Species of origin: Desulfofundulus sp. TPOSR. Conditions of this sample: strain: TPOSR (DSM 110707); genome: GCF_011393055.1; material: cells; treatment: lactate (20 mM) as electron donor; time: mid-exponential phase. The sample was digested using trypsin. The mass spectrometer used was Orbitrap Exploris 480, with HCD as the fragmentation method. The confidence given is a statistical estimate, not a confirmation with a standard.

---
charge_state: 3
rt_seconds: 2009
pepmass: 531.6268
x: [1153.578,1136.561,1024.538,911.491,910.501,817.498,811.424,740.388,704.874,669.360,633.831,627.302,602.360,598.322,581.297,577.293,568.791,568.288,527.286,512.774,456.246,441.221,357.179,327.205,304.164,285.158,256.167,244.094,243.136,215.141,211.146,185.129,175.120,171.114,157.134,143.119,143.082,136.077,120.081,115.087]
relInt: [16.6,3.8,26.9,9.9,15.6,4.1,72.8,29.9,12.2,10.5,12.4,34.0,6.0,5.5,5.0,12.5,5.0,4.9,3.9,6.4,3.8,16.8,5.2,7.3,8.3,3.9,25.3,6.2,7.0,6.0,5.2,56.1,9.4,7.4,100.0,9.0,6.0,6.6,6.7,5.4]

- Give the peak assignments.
  y1 +R (175.12), y2 +E (304.16), y3 +H (441.22), y4 +W (627.30), y5 +L (740.39), y6 +A (811.42), y7 +V (910.50), y8 +N (1024.54), y8++ (512.77), y9 +E (1153.58), y9++ (577.29), y10++ +L (633.83), y11++ +A (669.36), y12++ +A (704.87), b2 +AL (185.13), b3 +A (256.17), b4 +A (327.21), y9-NH3 (1136.56), y9-H2O++ (568.29), a2 (157.13), AA-CO internal (115.09), AA internal (143.08), VA-CO internal (143.12), VA internal (171.11), LE-CO internal (215.14), LE internal (243.14), EN internal (244.09), NVA internal (285.16), LEN internal (357.18), LENV internal (456.25), y9-H2O++ iso1 (568.79)

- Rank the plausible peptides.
  ALAALENVALWHER
P(correct): 99%
Other candidates: none

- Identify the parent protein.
  Adenylosuccinate lyase (SAMN02745219_02436, A0A1M6IVM6, Desulfofundulus thermosubterraneus), residues 288 to 301.

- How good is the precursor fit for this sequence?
  Against the calculated m/z of 531.6230, the error is +7.2 ppm.